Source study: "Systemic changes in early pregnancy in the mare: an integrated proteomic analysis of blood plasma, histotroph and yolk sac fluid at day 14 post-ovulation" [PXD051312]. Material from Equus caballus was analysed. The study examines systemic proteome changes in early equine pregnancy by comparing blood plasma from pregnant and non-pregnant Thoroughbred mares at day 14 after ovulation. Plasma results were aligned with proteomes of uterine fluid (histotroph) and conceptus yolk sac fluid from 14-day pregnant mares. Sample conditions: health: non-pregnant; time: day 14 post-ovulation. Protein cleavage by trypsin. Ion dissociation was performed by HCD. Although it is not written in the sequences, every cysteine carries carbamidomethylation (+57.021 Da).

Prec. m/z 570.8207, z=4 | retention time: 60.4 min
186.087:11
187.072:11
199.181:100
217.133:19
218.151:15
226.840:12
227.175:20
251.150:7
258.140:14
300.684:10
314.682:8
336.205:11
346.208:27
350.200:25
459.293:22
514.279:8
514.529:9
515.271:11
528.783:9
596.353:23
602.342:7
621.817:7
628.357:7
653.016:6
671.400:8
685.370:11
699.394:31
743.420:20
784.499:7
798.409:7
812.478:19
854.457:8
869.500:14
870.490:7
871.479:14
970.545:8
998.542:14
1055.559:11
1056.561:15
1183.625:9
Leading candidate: IIPFNRIAIGEGQQFHLGAAK (prob. 0.99)
Precursor mass error: -0.1 ppm; Bonds covered: 10 of 20; From protein: Fibrinogen gamma chain (FGG, F6W2Y1)
Fragment annotation:
- internal GQ, 186.087
- internal GE, 187.072
- a2, 199.181
- y2, 218.151
- b2, 227.175
- internal HL, 251.150
- y4, 346.208
- y5, 459.293
- y19++++, 514.279
- y19++++ isotope, 514.529
- internal PFNR, 515.271
- y10++, 528.783
- y6, 596.353
- y12++, 621.817
- internal PFNRI, 628.357
- y18+++, 653.016
- y19+++, 685.370
- internal PFNRIA, 699.394
- y7, 743.420
- y8-NH3, 854.457
- y8, 871.479
- y10, 1056.561